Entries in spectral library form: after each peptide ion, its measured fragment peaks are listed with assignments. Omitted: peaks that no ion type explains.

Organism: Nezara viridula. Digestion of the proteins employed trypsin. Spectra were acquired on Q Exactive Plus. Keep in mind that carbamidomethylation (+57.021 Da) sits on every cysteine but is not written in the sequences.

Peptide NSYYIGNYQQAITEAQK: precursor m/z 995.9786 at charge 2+
147.112 5 y1
174.087 7 a2
202.082 19 b2
249.159 8 int(YI-CO)
257.160 5 y2-H2O
258.144 7 y2-NH3
275.170 8 y2
277.155 5 int(YI)
299.138 8 int(YY-CO)
327.133 12 int(YY)
337.150 11 a3
346.208 19 y3
347.134 25 b3-H2O
348.119 9 b3-NH3
365.145 100 b3
414.164 8 int(SYY)
475.251 13 y4
500.210 8 a4
511.183 8 b4-NH3
528.208 39 b4
576.298 56 y5
641.297 6 b5
689.382 18 y6
760.418 22 y7
871.448 9 y8-NH3
888.475 20 y8
999.511 8 y9-NH3
1016.532 19 y9
1179.601 15 y10
1293.640 16 y11
1333.642 10 y12-NH3
1350.663 93 y12
1463.746 35 y13
1626.812 18 y14
Est. probability: 99%

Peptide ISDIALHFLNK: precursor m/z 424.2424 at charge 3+
110.071 41 H immonium
120.081 24 F immonium
129.102 68 y1-H2O
130.086 32 y1-NH3
147.113 43 y1
173.128 46 a2
175.071 14 int(SD-CO)
201.123 100 b2
203.066 30 int(SD)
229.117 39 int(DI)
261.156 48 y2
285.133 20 int(HF)
316.149 60 b3
322.186 24 int(ALH)
329.686 28 y5++
374.240 27 y3
386.228 14 y6++
387.186 39 int(SDIA)
398.217 20 int(LHF)
421.748 29 y7++
469.254 21 int(ALHF)
478.289 48 y8++
521.306 49 y4
535.802 21 y9++
579.319 64 y10++
658.368 71 y5
771.448 59 y6
842.487 86 y7
Est. probability: 99%